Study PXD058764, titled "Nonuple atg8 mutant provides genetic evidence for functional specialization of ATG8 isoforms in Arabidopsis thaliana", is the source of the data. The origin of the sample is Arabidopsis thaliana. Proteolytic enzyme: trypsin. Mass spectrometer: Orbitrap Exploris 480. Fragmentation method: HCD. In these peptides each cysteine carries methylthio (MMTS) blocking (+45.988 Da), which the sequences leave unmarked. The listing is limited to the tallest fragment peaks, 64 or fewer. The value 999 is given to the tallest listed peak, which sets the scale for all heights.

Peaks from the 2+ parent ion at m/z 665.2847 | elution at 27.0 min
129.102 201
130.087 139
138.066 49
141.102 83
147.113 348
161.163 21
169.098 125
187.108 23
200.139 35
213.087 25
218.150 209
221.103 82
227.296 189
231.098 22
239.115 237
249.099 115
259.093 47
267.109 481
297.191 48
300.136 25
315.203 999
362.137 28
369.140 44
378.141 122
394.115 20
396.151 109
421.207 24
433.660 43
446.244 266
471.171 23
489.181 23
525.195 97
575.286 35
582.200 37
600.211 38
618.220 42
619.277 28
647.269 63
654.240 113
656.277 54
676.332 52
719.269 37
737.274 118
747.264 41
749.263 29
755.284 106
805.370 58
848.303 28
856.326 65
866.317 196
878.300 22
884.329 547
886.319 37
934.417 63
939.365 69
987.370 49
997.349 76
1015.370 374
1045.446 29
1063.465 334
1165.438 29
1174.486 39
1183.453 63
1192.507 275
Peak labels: 129.102 is y1-H2O, 130.087 is y1-NH3, 141.102 is internal-PA-CO, 147.113 is y1, 169.098 is internal-PA, 200.139 is y2-H2O, 213.087 is internal-ET-H2O, 218.150 is y2, 231.098 is internal-ET, 239.115 is a2, 249.099 is b2-H2O, 259.093 is internal-EE, 267.109 is b2, 297.191 is y3-H2O, 300.136 is internal-MPA, 315.203 is y3, 362.137 is internal-TEM, 369.140 is b6-H2O++, 396.151 is b3, 433.660 is b7-H2O++, 446.244 is y4, 489.181 is internal-EEET, 525.195 is b4, 575.286 is y5, 654.240 is b5, 656.277 is p-H2O++, 676.332 is y6, 737.274 is b6-H2O, 755.284 is b6, 805.370 is y7, 866.317 is b7-H2O, 884.329 is b7, 934.417 is y8, 987.370 is a8, 1015.370 is b8, 1045.446 is y9-H2O, 1063.465 is y9, 1174.486 is y10-H2O, 1183.453 is b10, 1192.507 is y10
Proposed sequence: HEEEETEMPAK
Confidence: high
Modified residues: none; Elemental formula: C54H84N14O23S; Bonds covered: 10 of 10